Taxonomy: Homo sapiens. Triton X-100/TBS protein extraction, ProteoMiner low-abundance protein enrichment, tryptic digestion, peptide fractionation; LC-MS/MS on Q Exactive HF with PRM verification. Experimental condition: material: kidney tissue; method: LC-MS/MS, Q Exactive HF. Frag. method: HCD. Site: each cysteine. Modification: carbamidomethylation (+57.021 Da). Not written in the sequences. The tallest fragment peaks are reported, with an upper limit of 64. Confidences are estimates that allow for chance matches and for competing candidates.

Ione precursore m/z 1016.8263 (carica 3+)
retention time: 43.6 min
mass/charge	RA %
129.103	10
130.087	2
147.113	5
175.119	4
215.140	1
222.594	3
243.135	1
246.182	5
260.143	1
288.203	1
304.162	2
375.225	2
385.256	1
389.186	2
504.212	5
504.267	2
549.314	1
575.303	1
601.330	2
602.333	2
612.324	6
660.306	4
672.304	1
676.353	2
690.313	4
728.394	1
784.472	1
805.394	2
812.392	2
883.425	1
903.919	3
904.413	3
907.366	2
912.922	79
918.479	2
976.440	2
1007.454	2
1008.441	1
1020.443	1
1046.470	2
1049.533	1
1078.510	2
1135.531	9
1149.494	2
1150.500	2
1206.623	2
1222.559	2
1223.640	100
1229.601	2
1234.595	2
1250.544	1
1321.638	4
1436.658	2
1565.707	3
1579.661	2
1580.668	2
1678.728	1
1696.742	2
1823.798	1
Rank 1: TLHAQ[Deamidated]VADMKKKMEDSVGCLETAEEVK (fairly confident); or TLHAQVADMKKKMEDSVGCLETAEEVK as its M+1 isotope (doubtful)
A deamidated peptide is hard to tell from a heavier isotope of the unmodified one.
Modified residues: deamidation on Q5
Molecular formula: C127H214N34O46S3
Calculated mass: 3047.4614 Da
Precursor mass error: -1.4 ppm
Matched intensity: 49%
Bonds covered: 17 of 26
Source protein: Myosin-9 (MYH9, P35579)
Taxon: Homo sapiens
Measured neutral mass: 3047.457 Da
Order not shown by the fragments: T1-L2, H3-K11
Fragment annotation (first sequence): 147.113 y1 | 246.182 y2 | 375.225 y3 | 504.267 y4 | 575.303 y5 | 676.353 y6 | 805.394 y7 | 918.479 y8 | 1078.510 y9 | 1135.531 y10 | 1234.595 y11 | 1321.638 y12 | 1436.658 y13 | 1565.707 y14 | 1696.742 y15 | 912.922 y16^2+ | 215.140 b2 | 129.103 y1-H2O | 130.087 y1-NH3 | 1678.728 y15-H2O | 903.919 y16-H2O^2+ | 904.413 y16-NH3^2+ | 1206.623 b11-H2O | 243.135 int(LE) | 260.143 int(MK) | 389.186 int(KME) | 504.212 int(KMED)